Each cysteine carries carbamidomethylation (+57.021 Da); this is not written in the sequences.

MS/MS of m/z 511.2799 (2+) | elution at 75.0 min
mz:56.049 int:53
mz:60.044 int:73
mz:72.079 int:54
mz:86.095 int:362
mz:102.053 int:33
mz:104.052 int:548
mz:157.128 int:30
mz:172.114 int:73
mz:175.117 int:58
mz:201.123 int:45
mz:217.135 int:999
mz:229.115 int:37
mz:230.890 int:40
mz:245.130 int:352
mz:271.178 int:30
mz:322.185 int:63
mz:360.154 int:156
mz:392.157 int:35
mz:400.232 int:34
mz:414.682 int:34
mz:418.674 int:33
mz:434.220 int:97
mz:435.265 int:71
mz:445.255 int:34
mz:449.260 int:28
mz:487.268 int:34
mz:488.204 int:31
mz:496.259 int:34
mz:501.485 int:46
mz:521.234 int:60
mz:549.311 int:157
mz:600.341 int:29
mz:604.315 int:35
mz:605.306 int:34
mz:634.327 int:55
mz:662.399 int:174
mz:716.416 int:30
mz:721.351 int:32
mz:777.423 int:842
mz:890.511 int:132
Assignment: MLDINLFR
ID confidence: 99%
Competing matches: none
Molecular formula: C46H76N12O12S
Theoretical neutral mass: 1020.5426 Da
Explained intensity: 78%
Backbone bonds with an ion: 7 of 7
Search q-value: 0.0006
Protein: serine--tRNA ligase (L484_001167, W9RWJ2)
Residues: 1-8
Order not fixed by the main ion series: none
Assignments: 175.117 -> y_1 +R, 322.185 -> y_2 +F, 435.265 -> y_3 +L, 549.311 -> y_4 +N, 662.399 -> y_5 +I, 777.423 -> y_6 +D, 890.511 -> y_7 +L, 245.130 -> b_2 +ML, 360.154 -> b_3 +D, 217.135 -> a_2, 201.123 -> LD-CO internal, 229.115 -> LD internal, 86.095 -> immonium L/I, 104.052 -> immonium M

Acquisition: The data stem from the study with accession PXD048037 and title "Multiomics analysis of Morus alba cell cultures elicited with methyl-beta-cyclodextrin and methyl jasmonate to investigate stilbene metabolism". Species of origin: Morus alba. Recorded for this sample: material: suspension culture cells; extract: total protein, phenol extraction, tryptic digest; treatment: control (unelicited); time: 72 h. The digestion used trypsin. Instrument: 6550 iFunnel Q-TOF LC/MS; fragmentation: CID.